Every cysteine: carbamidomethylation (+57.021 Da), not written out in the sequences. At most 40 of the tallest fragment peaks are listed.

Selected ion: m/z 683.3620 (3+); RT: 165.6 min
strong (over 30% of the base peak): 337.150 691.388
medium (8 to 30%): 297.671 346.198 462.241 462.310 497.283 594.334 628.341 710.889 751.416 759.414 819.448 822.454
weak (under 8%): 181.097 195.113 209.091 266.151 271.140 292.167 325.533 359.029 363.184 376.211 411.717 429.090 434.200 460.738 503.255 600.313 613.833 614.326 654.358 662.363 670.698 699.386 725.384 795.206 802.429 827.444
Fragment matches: y7 at 691.388 | b3 at 337.150 | y7++ at 346.198 | y6 at 594.334 | y6++ at 297.671 | y16++ at 759.414 | y15++ at 710.889 | y8 at 819.448 | y5 at 497.283 | b4 at 434.200 | y13++ at 613.833 | int. PQPPPP at 614.326 | y14++ at 662.363 | y8-NH3 at 802.429 | a2 at 181.097 | b2 at 209.091 | int. PPA at 266.151 | int. PPP at 292.167 | int. PP at 195.113 | int. AAQ at 271.140
Best candidate: [Gln->pyro-Glu]-QPQPPPPPPPAAAQPPPGAPR
Probability: 0.99
Modifications: cyclisation to pyroglutamate on the N-terminus; Molecular formula: C95H142N26O25; Theoretical neutral mass: 2047.0639 Da; Mass error: +0.1 ppm; Bond coverage: 11 of 20; Protein match: Striatin-interacting protein 1 (STRIP1, Q5VSL9); Protein's organism: Homo sapiens

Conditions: The sample originates from Homo sapiens. The study develops improved snoRNA-based (47snoMEN) vectors for gene knock-down and protein replacement in human cells. SILAC proteomics compared the steady-state proteome of a stable U2OS GFP-SMN1 protein replacement line made with the 47snoMEN vector against the parental U2OS line, in three independent experiments with peptide fractionation. Conditions of this sample: strain: U2OS; material: whole cell lysate; method: SILAC (light vs heavy arginine), Q Exactive Top10 DDA. Proteins were proteolysed with trypsin. Fragment ions were generated by HCD.